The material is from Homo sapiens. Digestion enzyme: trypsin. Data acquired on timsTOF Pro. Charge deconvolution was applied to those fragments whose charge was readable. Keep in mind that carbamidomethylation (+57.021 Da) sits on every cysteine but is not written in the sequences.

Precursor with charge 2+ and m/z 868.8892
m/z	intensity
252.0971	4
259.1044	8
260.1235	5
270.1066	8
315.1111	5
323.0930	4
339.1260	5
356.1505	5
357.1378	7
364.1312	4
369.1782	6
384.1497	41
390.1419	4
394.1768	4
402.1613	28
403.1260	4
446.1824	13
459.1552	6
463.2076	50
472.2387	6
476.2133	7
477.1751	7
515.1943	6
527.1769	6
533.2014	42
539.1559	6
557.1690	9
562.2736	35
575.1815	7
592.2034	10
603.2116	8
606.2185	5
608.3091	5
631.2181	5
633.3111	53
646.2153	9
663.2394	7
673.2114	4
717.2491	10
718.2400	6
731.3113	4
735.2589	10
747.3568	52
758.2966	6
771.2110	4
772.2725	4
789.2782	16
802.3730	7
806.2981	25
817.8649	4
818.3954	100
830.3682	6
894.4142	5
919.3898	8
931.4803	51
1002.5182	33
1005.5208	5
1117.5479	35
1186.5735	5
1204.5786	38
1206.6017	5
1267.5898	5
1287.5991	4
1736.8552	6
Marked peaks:
y7 818.3954
y5 633.3111
y6 747.3568
y8 931.4803
y3 463.2076
b5 533.2014
b4-H2O 384.1497
y11 1204.5786
y10 1117.5479
y4 562.2736
y9 1002.5182
b4 402.1613
b8 806.2981
b8-NH3 789.2782
y3-NH3 446.1824
b7-H2O 717.2491
b7 735.2589
int(GSN) 259.1044
b9 919.3898
b6-NH3 603.2116
b3-H2O 270.1066
b7-NH3 718.2400
b5-H2O 515.1943
a3 260.1235
y11-H2O 1186.5735
int(GSNM) 390.1419
Possible peptides:
- (+42.01)-TGSNMSDALANAVCQR: near certain, 99%
Mods: acetylation on the N-terminus
Matched intensity: 77%
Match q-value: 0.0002
Organism: Homo sapiens
Residues whose order the peaks leave open: T1-N4, C14-R16